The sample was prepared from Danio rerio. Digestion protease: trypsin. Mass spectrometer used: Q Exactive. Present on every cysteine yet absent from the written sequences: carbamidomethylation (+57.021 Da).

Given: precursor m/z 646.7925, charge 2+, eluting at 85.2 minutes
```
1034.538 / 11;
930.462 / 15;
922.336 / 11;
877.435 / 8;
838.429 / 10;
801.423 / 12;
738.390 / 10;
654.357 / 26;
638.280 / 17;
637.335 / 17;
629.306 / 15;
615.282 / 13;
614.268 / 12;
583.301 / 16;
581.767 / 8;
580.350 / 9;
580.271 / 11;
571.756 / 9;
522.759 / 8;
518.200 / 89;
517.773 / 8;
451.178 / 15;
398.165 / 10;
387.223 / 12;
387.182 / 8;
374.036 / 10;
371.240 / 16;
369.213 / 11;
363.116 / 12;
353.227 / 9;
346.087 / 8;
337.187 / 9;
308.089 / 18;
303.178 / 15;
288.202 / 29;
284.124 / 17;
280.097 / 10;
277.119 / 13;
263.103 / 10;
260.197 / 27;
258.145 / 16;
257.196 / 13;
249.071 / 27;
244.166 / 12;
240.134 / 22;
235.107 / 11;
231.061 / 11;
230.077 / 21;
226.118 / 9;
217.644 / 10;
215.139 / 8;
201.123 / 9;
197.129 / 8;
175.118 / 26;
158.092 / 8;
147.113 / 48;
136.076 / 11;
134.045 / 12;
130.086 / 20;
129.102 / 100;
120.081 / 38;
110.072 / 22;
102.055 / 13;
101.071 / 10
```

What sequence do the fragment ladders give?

The precursor at m/z 646.7925, charge 2+, has a neutral mass of 1291.570 Da.

The y series goes from the C-terminus, and its starting value is water plus a proton (19.018):
y1 134.045: +115.027 = D
y2 249.071: +115.026 = D
y3 363.116: +114.045 = N
y? 922.336: +559.220 = an open gap
What is left from the last y ion to MH+: 370.24 = an open gap

b-ion ladder, read starting at the N-terminus, from a single proton (1.007):
b2 257.196: +256.189 = a gap consistent with K + K
b3 371.240: +114.044 = N
b? 654.357: +283.117 = a gap that may be P + W (this step gives no order)
b? 801.423: +147.066 = F
b? 930.462: +129.039 = E
Step from the final b ion to the whole peptide (MH+ - H2O): 344.11 = an open gap

Partial sequence: <gap 256.189>N<gap 283.117>FENDD.

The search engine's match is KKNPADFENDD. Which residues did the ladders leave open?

KK weighs 256.190, for the gap of 256.189.
PAD weighs 283.117, for the gap of 283.117.
Its calculated mass is 1291.568 Da, and the precursor gives 1291.570.

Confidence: 99%
Assigned peaks:
  134.045 y(1)
  249.071 y(2)
  363.116 y(3)
  922.336 y(8)
  257.196 b(2)
  371.240 b(3)
  654.357 b(6)
  801.423 b(7)
  930.462 b(8)
  522.759 b(9) 2+
  580.271 b(10) 2+
  231.061 y(2)-H2O
  346.087 y(3)-NH3
  353.227 b(3)-H2O
  637.335 b(6)-NH3
  571.756 b(10)-NH3 2+
  638.280 precursor-NH3 2+
  284.124 int. PAD
  398.165 int. NPAD
  102.055 immonium E
  120.081 immonium F